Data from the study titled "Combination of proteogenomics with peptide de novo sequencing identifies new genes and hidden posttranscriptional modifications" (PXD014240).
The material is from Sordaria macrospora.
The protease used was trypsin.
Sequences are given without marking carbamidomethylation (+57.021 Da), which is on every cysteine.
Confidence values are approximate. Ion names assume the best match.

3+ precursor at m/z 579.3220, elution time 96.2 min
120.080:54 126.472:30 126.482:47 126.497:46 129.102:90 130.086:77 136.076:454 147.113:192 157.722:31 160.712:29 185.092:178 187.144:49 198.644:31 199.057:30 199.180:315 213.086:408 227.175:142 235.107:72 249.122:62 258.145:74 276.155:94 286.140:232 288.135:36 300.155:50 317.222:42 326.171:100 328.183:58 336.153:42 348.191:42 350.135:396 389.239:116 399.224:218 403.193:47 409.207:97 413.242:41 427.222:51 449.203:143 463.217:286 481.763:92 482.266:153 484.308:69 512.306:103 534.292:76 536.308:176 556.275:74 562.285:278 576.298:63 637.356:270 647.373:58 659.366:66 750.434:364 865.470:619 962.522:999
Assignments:
147.113,y1
276.155,y2
389.239,y3
536.308,y4
637.356,y5
750.434,y6
865.470,y7
962.522,y8
481.763,y8 2+
227.175,b2
512.306,b5
129.102,y1-H2O
130.086,y1-NH3
258.145,y2-H2O
199.180,a2
185.092,int(PD-CO)
213.086,int(PD)
235.107,int(AY)
249.122,int(TF)
286.140,int(VDA)
326.171,int(PDL)
350.135,int(DAY)
399.224,int(IVDA)
449.203,int(VDAY)
120.080,immonium F
136.076,immonium Y
Call: LIVDAYVPDLTFLEK (0.99)
Chemical formula: C83H130N16O24 | Calculated monoisotopic mass: 1734.9444 Da | Precursor error: -0.1 ppm | Backbone bonds with an ion: 10 of 14 | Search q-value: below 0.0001 | Protein match: Uncharacterized protein (SMACR_04869, A0A8S9A0G9) | Organism: Sordaria macrospora | Precursor neutral mass: 1734.944 Da | Order not fixed by the main ion series: V3-A5, Y6-V7